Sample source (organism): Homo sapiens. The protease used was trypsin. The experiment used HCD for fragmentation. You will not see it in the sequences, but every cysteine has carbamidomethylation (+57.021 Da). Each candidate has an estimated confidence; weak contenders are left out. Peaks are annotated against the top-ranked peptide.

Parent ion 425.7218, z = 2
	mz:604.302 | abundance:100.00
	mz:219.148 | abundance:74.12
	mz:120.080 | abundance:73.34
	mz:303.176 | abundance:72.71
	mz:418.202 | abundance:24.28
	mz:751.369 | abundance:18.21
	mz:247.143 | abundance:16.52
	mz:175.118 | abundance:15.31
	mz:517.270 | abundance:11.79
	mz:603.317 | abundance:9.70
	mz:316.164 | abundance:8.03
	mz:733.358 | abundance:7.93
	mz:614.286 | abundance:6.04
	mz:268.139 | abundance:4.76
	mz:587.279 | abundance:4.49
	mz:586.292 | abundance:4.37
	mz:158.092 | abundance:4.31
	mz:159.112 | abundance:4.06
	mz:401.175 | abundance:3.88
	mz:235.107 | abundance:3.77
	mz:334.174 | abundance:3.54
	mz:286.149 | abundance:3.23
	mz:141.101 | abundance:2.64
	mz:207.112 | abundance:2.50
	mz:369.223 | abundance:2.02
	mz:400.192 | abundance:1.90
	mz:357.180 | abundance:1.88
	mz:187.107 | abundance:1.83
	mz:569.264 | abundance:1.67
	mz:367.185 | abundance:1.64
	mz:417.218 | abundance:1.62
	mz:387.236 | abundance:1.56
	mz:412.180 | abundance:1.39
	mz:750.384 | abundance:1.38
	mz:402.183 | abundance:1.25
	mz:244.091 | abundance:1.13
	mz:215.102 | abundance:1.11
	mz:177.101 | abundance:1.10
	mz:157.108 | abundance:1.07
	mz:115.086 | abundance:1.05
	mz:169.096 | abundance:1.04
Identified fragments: y1 +R = 175.12 | y3 +GA = 303.18 | y4 +N(deam) = 418.20 | y5 +V = 517.27 | y6 +S = 604.30 | y7 +F = 751.37 | b2 +VF = 247.14 | b3 +S = 334.17 | y1-H2O = 157.11 | y1-NH3 = 158.09 | y3-NH3 = 286.15 | y4-H2O = 400.19 | y4-NH3 = 401.18 | y6-H2O = 586.29 | y7-H2O = 733.36 | y7-H2O²⁺ = 367.19 | b3-H2O = 316.16 | b6-H2O = 587.28 | a2 = 219.15 | int SV-CO = 159.11 | int SV-H2O = 169.10 | int SV = 187.11 | int FS-CO = 207.11 | int VN(deam) = 215.10 | int FS = 235.11 | int N(deam)GA = 244.09 | immonium F = 120.08
Plausible peptides:
- VFSVN(deam)GAR (almost certain, 99%)
Modifications: deamidation on N5
Elemental formula: C37H59N11O12
Calculated mass: 849.4345 Da
Explained intensity: 92%
Source protein: RWD domain-containing protein 2B (RWDD2B, P57060)
Residues: 281-288
Taxon: Homo sapiens
Observed mass: 849.429 Da